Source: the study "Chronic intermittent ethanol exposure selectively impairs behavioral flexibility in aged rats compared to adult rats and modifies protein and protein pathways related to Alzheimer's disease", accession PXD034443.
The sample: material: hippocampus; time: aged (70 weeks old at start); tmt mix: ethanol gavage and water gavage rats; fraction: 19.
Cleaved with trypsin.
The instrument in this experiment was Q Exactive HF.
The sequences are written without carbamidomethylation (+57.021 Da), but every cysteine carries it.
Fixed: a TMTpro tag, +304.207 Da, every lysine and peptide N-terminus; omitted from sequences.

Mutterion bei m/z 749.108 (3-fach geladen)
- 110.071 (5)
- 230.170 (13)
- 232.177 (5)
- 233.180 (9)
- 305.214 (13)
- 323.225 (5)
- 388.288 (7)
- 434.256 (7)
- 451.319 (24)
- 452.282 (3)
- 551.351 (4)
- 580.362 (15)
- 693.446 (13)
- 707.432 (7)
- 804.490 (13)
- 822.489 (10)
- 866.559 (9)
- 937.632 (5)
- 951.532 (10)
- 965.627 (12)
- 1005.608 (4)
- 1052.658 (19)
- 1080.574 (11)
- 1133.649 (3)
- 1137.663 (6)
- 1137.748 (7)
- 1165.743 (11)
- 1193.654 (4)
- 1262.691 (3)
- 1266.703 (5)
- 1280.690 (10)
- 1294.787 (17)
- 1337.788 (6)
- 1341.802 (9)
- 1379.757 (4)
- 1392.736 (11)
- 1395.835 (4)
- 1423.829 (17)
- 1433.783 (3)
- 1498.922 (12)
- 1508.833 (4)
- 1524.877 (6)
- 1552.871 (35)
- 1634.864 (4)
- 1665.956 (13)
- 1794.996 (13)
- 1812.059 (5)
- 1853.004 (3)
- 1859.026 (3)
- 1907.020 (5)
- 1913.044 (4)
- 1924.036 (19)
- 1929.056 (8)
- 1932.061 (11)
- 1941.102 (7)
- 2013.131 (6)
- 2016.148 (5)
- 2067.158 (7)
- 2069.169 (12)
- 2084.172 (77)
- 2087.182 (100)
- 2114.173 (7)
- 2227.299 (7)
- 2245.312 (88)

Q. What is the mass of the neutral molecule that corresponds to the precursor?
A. A neutral mass of 2244.302 Da follows from (m/z − 1.00728) × 3.

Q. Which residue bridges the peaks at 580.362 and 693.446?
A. The spacing of 113.084 matches leucine or isoleucine (L/I), whose residue mass is 113.084.

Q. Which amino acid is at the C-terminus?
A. Residue: lysine (K).

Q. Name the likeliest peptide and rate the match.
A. EKVSIEEELEK
Probability correct: 99%

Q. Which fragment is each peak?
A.
* 2245.312 = p
* 1552.871 = b8
* 451.319 = y1
* 1052.658 = b4
* 1423.829 = b7
* 1294.787 = b6
* 580.362 = y2
* 693.446 = y3
* 1665.956 = b9
* 1794.996 = b10
* 305.214 = cleaved tag
* 965.627 = b3
* 1080.574 = y6
* 1165.743 = b5
* 1280.690 = y8
* 822.489 = y4
* 951.532 = y5
* 866.559 = b2
* 434.256 = b1
* 1137.748 = a5
* 1524.877 = a8
* 937.632 = a3
* 1812.059 = y10
* 1193.654 = y7
* 1395.835 = a7
* 1379.757 = y9
* 1262.691 = y8-H2O